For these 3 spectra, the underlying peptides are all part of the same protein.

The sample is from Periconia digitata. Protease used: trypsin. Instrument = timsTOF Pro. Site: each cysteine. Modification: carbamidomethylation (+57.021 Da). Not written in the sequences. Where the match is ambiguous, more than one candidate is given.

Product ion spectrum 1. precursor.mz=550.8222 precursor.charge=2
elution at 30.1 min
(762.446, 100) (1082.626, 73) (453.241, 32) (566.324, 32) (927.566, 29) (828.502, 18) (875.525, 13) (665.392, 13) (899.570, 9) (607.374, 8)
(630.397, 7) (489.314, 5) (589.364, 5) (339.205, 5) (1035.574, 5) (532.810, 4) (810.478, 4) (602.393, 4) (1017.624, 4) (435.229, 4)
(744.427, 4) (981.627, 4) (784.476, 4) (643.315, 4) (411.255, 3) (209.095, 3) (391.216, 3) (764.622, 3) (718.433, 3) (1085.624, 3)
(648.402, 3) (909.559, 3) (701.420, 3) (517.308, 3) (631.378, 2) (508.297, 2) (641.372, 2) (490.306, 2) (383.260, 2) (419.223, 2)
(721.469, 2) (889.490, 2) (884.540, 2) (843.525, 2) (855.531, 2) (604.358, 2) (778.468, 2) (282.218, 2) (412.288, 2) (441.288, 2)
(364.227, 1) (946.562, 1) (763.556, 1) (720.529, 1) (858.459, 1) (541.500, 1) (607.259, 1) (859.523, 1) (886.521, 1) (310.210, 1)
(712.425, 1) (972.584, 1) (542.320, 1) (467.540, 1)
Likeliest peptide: QPIPVLPTVH
How sure: secure, 99%
Peak labels: 762.45 = y7 | 453.24 = y4 | 566.32 = y5 | 927.57 = b9-H2O | 875.53 = y8 | 665.39 = y6 | 607.37 = internal PVLPTV | 630.40 = b6-H2O | 435.23 = y4-H2O | 744.43 = y7-H2O | 411.26 = internal VLPT | 648.40 = b6 | 517.31 = b5-H2O | 631.38 = b6-NH3 | 419.22 = b4-NH3 | 310.21 = internal IPV | 972.58 = y9

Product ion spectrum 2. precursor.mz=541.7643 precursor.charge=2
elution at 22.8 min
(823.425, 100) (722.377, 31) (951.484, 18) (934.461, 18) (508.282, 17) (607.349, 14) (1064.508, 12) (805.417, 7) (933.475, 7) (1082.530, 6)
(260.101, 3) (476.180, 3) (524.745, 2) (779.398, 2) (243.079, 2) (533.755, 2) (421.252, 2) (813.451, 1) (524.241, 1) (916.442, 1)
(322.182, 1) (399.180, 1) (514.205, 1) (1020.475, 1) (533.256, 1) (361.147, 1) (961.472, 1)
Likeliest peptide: MQTDVSVFR
How sure: secure, 99%
Peak labels: 823.43 = y7 | 722.38 = y6 | 951.48 = y8 | 934.46 = y8-NH3 | 508.28 = y4 | 607.35 = y5 | 805.42 = y7-H2O | 933.48 = y8-H2O | 260.10 = b2 | 476.18 = b4 | 243.08 = b2-NH3 | 421.25 = y3 | 322.18 = y2 | 533.26 = parent-NH3(2+) | 361.15 = b3

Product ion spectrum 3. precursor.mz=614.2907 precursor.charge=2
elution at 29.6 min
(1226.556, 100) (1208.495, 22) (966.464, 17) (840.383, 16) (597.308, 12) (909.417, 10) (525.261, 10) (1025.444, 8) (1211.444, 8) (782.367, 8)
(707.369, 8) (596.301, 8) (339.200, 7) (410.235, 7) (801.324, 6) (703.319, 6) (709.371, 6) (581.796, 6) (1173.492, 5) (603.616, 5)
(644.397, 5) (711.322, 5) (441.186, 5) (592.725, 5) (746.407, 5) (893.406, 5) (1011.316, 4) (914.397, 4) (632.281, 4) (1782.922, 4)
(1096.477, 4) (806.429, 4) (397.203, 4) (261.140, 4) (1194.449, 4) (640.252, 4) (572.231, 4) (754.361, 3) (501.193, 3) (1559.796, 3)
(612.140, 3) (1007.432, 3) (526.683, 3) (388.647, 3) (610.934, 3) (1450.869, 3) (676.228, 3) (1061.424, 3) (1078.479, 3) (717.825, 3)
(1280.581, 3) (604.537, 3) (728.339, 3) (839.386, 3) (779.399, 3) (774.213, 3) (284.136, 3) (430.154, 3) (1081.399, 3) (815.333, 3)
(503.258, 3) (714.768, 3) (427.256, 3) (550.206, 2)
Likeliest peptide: ADPIQADAGADAL
How sure: secure, 99%
Peak labels: 525.26 = b5 | 1025.44 = b11 | 782.37 = b8 | 596.30 = b6 | 703.32 = y8 | 711.32 = b7 | 632.28 = y7 | 1096.48 = b12 | 397.20 = b4 | 754.36 = a8 | 1007.43 = b11-H2O | 1078.48 = b12-H2O | 839.39 = b9

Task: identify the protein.
Succinate dehydrogenase [ubiquinone] flavoprotein subunit, mitochondrial (PDIGIT_LOCUS4577, A0A9W4XH75).

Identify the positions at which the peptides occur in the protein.
QPIPVLPTVH (466-475), ADPIQADAGADAL (550-562), MQTDVSVFR (588-596).

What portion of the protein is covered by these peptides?
32 of 716 residues covered (4%).